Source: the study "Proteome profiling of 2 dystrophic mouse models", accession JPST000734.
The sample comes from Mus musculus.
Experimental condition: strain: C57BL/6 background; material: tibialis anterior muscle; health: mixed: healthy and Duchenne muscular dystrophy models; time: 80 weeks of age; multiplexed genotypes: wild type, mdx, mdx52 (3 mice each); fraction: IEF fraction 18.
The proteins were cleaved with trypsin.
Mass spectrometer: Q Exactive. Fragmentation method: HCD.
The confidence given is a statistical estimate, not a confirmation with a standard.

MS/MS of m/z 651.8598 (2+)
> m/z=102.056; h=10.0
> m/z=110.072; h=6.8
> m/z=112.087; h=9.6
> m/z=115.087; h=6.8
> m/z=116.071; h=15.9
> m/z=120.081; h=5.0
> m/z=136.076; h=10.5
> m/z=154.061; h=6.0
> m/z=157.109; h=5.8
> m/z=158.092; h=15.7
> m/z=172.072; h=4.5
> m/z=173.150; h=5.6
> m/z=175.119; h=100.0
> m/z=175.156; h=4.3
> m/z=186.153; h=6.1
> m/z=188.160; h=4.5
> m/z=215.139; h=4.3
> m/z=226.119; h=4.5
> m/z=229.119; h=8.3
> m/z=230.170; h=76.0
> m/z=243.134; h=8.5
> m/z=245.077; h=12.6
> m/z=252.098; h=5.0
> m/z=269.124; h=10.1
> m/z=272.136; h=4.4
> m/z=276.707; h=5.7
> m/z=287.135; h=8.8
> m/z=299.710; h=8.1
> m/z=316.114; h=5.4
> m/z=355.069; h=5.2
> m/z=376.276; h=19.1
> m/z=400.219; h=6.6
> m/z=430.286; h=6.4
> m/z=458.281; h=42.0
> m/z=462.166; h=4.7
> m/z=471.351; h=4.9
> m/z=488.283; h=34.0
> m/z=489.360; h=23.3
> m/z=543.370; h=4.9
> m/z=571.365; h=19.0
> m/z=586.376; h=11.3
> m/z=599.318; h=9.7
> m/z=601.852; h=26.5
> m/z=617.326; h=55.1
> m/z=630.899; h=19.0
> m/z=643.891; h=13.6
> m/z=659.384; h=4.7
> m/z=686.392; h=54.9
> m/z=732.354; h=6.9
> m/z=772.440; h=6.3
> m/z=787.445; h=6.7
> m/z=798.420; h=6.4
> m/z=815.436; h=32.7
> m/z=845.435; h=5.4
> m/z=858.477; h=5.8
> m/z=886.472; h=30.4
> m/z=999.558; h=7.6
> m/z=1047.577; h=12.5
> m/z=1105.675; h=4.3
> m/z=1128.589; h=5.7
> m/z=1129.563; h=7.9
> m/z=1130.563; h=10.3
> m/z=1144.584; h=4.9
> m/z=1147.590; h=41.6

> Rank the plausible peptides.
[TMT6plex]-K[Succinyl]IDEALER
P(correct): 90%
Other contenders: n/a

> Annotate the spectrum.
102.056 (imm E) | 112.087 (imm R-NH3) | 157.109 (y(1)-H2O) | 158.092 (y(1)-NH3) | 175.119 (y(1)) | 215.139 (internal LE-CO) | 229.119 (internal ID) | 230.170 (tag ion) | 243.134 (internal LE) | 245.077 (internal DE) | 287.135 (y(2)-NH3) | 316.114 (internal DEA) | 400.219 (y(3)-NH3) | 430.286 (a(1)) | 458.281 (b(1)) | 488.283 (y(4)) | 543.370 (a(2)) | 571.365 (b(2)) | 599.318 (y(5)-H2O) | 617.326 (y(5)) | 686.392 (b(3)) | 732.354 (y(6)) | 787.445 (a(4)) | 815.436 (b(4)) | 845.435 (y(7)) | 858.477 (a(5)) | 886.472 (b(5)) | 999.558 (b(6)) | 1128.589 (b(7))

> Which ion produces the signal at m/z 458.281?
m/z 458.281, ion b(1), the first residue (K), charge 1+.

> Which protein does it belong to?
Dystrophin (Dmd, P11531), residues 2921 to 2928.

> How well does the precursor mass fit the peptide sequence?
m/z calculated: 651.8588. Resulting error: +1.6 ppm.